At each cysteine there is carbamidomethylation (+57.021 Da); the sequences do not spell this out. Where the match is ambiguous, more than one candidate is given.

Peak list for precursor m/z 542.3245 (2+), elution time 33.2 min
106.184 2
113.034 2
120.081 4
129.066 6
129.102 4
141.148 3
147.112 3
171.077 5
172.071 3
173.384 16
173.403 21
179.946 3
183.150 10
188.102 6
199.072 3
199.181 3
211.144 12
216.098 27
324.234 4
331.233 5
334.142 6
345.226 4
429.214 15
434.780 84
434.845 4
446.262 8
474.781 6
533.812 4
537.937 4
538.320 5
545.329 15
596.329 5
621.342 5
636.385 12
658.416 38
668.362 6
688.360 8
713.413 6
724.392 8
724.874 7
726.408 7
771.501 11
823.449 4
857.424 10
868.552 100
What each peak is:
147.11  y1
331.23  y3
446.26  y4
545.33  y5
658.42  y6
771.50  y7
868.55  y8
434.78  y8^2+
216.10  b2
129.10  y1-H2O
199.07  b2-NH3
188.10  a2
533.81  p-NH3^2+
183.15  int. PL-CO
211.14  int. PL
Best match: TNPLLVDLAK (0.99)
Mods: none
Protein: DNA polymerase III subunit alpha (dnaE, A0A0D8FRC1)
Organism: Ferrimicrobium acidiphilum
Neutral mass: 1082.634 Da

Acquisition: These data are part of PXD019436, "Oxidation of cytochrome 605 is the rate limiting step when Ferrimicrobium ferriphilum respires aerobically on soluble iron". Sample: Ferrimicrobium acidiphilum DSM 19497. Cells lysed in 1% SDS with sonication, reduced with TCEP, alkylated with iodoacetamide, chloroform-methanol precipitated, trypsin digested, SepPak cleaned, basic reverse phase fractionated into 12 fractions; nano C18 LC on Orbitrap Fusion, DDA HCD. Conditions of this sample: run type: fraction series; strain: DSM 19497; material: cells; fraction: basic reverse phase fraction 10. Digestion enzyme: trypsin. Acquisition details: instrument Orbitrap Fusion, fragmentation HCD.